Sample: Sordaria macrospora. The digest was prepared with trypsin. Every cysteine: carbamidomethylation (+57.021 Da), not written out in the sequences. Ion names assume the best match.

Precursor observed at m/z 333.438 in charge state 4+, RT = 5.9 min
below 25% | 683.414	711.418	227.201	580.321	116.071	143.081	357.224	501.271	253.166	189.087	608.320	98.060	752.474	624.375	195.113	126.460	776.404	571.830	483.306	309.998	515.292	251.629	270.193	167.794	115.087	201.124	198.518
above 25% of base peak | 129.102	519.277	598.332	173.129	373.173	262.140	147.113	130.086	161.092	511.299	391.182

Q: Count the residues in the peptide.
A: 12 amino acid residues.

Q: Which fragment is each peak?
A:
| m/z | ion |
|---|---|
| 129.10 | y1-H2O |
| 130.09 | y1-NH3 |
| 147.11 | y1 |
| 161.09 | a2 |
| 173.13 | internal SL-CO |
| 189.09 | b2 |
| 201.12 | internal SL |
| 251.63 | y4-NH3(2+) |
| 262.14 | y2 |
| 270.19 | internal LR |
| 357.22 | internal SLR |
| 373.17 | y3-H2O |
| 391.18 | y3 |
| 501.27 | y4-H2O |
| 515.29 | y9(2+) |
| 519.28 | y4 |
| 571.83 | y10(2+) |

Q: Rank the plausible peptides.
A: TSLRPGSIKEDK (confidence 99%)

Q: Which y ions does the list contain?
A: y1, y2, y3, y4, y9 and y10.

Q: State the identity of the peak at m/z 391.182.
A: The peak at m/z 391.182 is the ion y3, which here means the last 3 residues (EDK), charge 1+.